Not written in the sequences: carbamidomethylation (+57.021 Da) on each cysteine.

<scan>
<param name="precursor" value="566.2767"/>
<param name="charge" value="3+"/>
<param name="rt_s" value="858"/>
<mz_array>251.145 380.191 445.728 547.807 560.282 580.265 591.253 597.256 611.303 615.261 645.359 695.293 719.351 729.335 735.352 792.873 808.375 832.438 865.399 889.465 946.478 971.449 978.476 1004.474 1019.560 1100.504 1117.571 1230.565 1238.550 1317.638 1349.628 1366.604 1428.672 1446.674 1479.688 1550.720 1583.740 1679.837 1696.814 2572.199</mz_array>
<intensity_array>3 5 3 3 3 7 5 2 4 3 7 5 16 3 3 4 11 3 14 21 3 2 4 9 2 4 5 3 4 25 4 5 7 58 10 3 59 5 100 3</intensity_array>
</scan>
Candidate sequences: {"LHEAELDGIKDEEAK": "99%"}
PTMs: none
Intensity explained: 85%
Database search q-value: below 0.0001
Protein: Carbonic anhydrase (PDIGIT_LOCUS6564, A0A9W4UEG3)
Location: 221-235
Organism: Periconia digitata
Labelled peaks:
591.253 y5
719.351 y6
832.438 y7
889.465 y8
1004.474 y9
1117.571 y10
1317.638 y12
1446.674 y13
1583.740 y14
251.145 b2
380.191 b3
580.265 b5
808.375 b7
865.399 b8
978.476 b9
611.303 b11 2+
1479.688 b13
1550.720 b14
1428.672 y13-H2O
560.282 parent-H2O 3+
1696.814 parent

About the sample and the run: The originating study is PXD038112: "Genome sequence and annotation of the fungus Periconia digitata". Sampled organism(s): Periconia digitata. Experimental condition: strain: Y3 (CNCM I-4278); material: mycelium. For digestion, trypsin was used. Instrument of acquisition: timsTOF Pro.